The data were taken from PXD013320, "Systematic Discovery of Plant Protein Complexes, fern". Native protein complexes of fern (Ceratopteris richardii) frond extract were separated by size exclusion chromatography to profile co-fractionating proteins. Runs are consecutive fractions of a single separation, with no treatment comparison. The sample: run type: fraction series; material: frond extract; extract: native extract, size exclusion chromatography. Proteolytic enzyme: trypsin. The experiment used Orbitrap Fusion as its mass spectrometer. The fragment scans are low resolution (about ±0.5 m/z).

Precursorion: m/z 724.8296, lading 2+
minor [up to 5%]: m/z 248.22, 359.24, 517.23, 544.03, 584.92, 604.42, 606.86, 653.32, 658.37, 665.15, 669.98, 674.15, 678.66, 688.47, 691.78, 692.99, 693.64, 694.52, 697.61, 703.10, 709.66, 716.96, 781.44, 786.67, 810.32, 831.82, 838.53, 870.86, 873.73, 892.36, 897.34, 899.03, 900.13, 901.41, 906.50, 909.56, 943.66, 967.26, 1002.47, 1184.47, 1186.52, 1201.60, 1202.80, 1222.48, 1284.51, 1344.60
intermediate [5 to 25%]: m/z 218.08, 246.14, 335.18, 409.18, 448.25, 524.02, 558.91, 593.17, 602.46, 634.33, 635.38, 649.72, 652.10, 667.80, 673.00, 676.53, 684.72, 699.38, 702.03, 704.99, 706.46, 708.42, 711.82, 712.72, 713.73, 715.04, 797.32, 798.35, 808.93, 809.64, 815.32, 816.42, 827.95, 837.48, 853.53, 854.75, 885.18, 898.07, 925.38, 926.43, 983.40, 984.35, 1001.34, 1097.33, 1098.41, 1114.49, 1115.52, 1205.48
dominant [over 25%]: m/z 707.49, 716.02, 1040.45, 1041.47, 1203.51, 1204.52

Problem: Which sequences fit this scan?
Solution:
1. NMYDQYWLSTK, 0.99

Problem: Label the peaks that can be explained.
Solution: 218.08 (a2); 246.14 (b2); 248.22 (y2); 335.18 (y3); 409.18 (b3); 448.25 (y4); 524.02 (b4); 602.46 (y9^2); 634.33 (y5); 635.38 (y5 M+1); 652.10 (b5); 667.80 (y10^2); 716.02 (p-H2O^2); 797.32 (y6 or b6-H2O); 798.35 (b6-NH3); 815.32 (b6); 816.42 (b6 M+1); 925.38 (y7); 926.43 (y7 M+1); 983.40 (b7-H2O); 984.35 (b7-NH3); 1001.34 (b7); 1002.47 (b7 M+1); 1040.45 (y8); 1041.47 (y8 M+1); 1097.33 (b8-NH3); 1098.41 (b8-NH3 M+1); 1114.49 (b8); 1115.52 (b8 M+1); 1184.47 (b9-NH3); 1186.52 (y9-NH3); 1201.60 (b9); 1202.80 (b9 M+1); 1203.51 (y9); 1204.52 (y9 M+1); 1284.51 (b10-H2O)